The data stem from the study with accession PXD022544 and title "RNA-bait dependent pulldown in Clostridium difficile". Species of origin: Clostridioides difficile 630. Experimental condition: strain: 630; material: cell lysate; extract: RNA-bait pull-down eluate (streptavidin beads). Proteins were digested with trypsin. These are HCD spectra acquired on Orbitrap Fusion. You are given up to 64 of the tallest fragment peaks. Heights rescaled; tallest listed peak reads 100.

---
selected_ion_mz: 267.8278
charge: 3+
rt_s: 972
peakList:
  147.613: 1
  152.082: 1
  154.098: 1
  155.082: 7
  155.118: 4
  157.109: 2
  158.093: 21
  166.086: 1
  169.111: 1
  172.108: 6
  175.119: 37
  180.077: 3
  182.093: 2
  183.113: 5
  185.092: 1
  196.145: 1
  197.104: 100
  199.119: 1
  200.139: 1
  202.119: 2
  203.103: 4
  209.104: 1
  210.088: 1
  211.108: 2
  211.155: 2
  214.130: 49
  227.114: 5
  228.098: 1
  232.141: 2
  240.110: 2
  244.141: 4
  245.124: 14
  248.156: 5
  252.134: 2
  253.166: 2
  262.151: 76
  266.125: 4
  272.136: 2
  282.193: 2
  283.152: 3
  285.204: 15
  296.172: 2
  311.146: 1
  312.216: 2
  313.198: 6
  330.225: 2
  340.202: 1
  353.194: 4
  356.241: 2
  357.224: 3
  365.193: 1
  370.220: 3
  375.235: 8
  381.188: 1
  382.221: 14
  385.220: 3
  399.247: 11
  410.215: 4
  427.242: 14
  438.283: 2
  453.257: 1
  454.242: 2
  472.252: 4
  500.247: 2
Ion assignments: 175.12 y1; 262.15 y2; 375.24 y3; 214.13 b2; 313.20 b3; 427.24 b4; 157.11 y1-H2O; 158.09 y1-NH3; 244.14 y2-H2O; 245.12 y2-NH3; 357.22 y3-H2O; 472.25 y4-NH3; 197.10 b2-NH3; 296.17 b3-NH3; 410.22 b4-NH3; 285.20 a3; 399.25 a4; 370.22 internal RVN
Best candidate: GRVNLSR (98%)
Modifications: none | Elemental formula: C32H60N14O10 | Calculated monoisotopic mass: 800.4617 Da | Explained intensity: 75% | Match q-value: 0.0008 | Taxon: Clostridioides difficile | Observed mass: 800.462 Da